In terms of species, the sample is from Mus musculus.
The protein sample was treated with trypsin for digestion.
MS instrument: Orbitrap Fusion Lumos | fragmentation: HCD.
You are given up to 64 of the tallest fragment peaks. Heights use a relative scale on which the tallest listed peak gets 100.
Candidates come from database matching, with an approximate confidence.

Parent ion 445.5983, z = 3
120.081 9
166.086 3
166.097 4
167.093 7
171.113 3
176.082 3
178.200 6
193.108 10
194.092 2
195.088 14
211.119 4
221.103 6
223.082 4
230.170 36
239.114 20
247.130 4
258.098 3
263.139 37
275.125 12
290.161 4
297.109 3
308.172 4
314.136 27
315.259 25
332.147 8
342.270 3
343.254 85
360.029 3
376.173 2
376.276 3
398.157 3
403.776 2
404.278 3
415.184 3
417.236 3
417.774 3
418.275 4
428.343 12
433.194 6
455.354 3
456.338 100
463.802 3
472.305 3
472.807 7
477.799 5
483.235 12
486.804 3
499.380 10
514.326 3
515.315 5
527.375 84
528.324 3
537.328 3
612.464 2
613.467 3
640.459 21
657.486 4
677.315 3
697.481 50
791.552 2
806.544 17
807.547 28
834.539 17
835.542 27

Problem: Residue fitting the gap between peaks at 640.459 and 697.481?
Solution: Gap 57.022: glycine (G), residue mass 57.021.

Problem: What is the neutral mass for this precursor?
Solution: M = (m/z − 1.00728) × 3 = 1333.773 Da.

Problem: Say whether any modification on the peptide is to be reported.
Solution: The answer is yes: a TMT 6/10/11-plex tag on the N-terminus.

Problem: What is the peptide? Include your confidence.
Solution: [TMT6plex]-LLALGHHTPF
Est. probability: 0.99

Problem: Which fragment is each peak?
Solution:
166.086	y1
263.139	y2
343.254	b1
456.338	b2
527.375	b3
640.459	b4
697.481	b5
834.539	b6
417.774	b6^2
483.235	y4-18
677.315	y6-18
315.259	a1
428.343	a2
499.380	a3
612.464	a4
806.544	a6
167.093	int GH-28
171.113	int LG
195.088	int GH
211.119	int HT-28
221.103	int HT-18
239.114	int HT
247.130	int HH-28
275.125	int HH
308.172	int LGH
332.147	int GHH
376.173	int HHT
433.194	int GHHT
120.081	imm F
230.170	whole tag

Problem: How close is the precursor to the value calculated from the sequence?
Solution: Expected m/z 445.5976; deviation +1.6 ppm.

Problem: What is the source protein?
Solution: Alpha-aminoadipic semialdehyde synthase, mitochondrial (Aass, Q99K67), residues 170 to 179.

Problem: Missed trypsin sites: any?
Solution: None were missed.